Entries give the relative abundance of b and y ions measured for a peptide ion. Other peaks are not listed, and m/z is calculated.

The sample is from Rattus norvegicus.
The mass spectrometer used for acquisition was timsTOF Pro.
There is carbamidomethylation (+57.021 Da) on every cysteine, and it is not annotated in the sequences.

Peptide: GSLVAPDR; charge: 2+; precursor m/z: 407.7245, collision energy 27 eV
258.1448 ... 806 b3, 290.1459 ... 783 y2, 387.1987 ... 659 y3, 458.2358 ... 863 y4, 557.3042 ... 999 y5, 670.3882 ... 704 y6

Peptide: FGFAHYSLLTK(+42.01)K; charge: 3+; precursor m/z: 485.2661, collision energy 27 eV
317.2183 ... 153 y2, 352.1656 ... 305 b3, 418.2660 ... 149 y3, 423.2027 ... 222 b4, 516.2979 ... 549 y8²⁺, 531.3501 ... 225 y4, 551.8164 ... 349 y9²⁺, 560.2616 ... 167 b5
625.3506 ... 381 y10²⁺, 644.4341 ... 178 y5, 653.8613 ... 999 y11²⁺, 654.3428 ... 301 b11²⁺, 723.3250 ... 142 b6, 731.4662 ... 301 y6, 810.3569 ... 80 b7, 894.5295 ... 84 y7
923.4410 ... 200 b8, 1031.5884 ... 124 y8, 1102.6255 ... 142 y9

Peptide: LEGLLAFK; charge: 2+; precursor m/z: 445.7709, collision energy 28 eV
243.1339 ... 718 b2, 300.1554 ... 377 b3, 365.2183 ... 215 y3, 413.2395 ... 555 b4, 478.3024 ... 688 y4, 591.3865 ... 400 y5, 648.4079 ... 999 y6, 777.4505 ... 666 y7

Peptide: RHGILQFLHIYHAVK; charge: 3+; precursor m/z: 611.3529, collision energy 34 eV
246.1812 ... 195 y2, 289.1821 ... 376 b5²⁺, 317.2183 ... 529 y3, 351.1888 ... 209 b3, 353.2114 ... 317 b6²⁺, 426.7456 ... 585 b7²⁺, 434.2454 ... 369 y7²⁺, 454.2773 ... 567 y4
464.2728 ... 327 b4, 483.2876 ... 320 b8²⁺, 490.7874 ... 247 y8²⁺, 551.8171 ... 331 b9²⁺, 564.3217 ... 237 y9²⁺, 577.3569 ... 672 b5, 608.3591 ... 348 b10²⁺, 617.3406 ... 390 y5
684.8929 ... 296 y11²⁺, 689.8907 ... 557 b11²⁺, 705.4155 ... 550 b6, 730.4246 ... 254 y6, 758.4202 ... 999 b12²⁺, 793.9388 ... 446 b13²⁺, 838.4752 ... 452 y14²⁺, 843.4730 ... 251 b14²⁺
852.4839 ... 672 b7, 867.4835 ... 539 y7, 965.5679 ... 383 b8, 980.5676 ... 223 y8, 1102.6268 ... 139 b9, 1127.6360 ... 198 y9, 1215.7109 ... 45 b10, 1255.6946 ... 108 y10

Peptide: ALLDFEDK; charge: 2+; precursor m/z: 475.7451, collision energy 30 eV
262.1397 ... 298 y2, 391.1823 ... 595 y3, 538.2507 ... 524 y4, 653.2777 ... 631 y5, 766.3618 ... 999 y6, 879.4458 ... 439 y7